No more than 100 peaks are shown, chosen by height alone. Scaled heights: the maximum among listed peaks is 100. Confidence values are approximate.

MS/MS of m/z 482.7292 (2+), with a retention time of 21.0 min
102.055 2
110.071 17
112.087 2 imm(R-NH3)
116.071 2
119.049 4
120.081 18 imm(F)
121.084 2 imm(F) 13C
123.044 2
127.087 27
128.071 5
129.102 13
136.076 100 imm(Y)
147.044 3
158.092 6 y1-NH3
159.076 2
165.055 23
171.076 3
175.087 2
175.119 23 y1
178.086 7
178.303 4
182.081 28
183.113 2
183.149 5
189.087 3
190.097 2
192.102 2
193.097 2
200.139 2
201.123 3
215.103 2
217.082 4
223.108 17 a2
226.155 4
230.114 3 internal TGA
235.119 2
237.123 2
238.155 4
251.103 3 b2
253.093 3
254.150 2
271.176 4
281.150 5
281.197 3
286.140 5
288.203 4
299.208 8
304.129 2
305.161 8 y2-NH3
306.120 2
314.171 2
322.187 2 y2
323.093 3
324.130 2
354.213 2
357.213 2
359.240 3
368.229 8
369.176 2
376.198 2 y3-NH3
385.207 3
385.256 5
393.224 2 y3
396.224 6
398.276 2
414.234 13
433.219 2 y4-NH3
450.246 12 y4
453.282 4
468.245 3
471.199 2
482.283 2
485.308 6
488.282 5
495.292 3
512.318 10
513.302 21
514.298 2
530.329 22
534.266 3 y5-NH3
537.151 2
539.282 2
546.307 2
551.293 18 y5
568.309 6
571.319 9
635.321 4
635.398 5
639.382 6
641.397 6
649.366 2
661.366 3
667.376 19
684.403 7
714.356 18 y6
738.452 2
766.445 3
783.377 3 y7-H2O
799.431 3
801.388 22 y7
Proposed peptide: YSYTGAFR 0.99
Chemical formula: C45H61N11O13
Calculated monoisotopic mass: 963.4450 Da
Precursor mass error: -1.2 ppm
Share of listed intensity explained: 38%
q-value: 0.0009
Protein's organism: Scylla paramamosain
Specificity: one end was not made by the enzyme
Order not fixed by the main ion series: none

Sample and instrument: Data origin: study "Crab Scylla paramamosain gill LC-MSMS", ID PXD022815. The sample under study is from Scylla paramamosain. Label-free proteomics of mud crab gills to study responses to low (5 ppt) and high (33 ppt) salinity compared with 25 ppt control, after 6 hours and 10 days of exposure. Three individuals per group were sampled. The enzyme used for digestion was trypsin. The mass spectrometer used was Orbitrap Fusion Lumos, with HCD as the fragmentation method.